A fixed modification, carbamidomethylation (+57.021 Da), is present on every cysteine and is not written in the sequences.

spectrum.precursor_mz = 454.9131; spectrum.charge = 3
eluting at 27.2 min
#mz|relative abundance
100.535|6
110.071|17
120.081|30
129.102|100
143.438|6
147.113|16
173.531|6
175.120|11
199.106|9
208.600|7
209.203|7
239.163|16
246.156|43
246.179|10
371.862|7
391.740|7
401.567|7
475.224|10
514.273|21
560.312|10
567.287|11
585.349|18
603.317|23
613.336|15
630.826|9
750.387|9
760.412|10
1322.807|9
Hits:
1) TRQQVFKNDAR (prob. 99%)
Mods: none; Chemical formula: C57H95N21O18; Precursor mass error: +0.8 ppm; Share of listed intensity explained: 43%; Neutral mass: 1361.717 Da
Peak identities: 175.12 is y1+, 246.16 is y2+, 475.22 is y4+, 603.32 is y5+, 750.39 is y6+, 514.27 is b4+, 613.34 is b5+, 760.41 is b6+, 585.35 is a5+, 120.08 is F immonium

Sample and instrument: Organisms in this study: Homo sapiens and Mus musculus. Protein digestion was performed with trypsin. Instrument of acquisition: Q Exactive.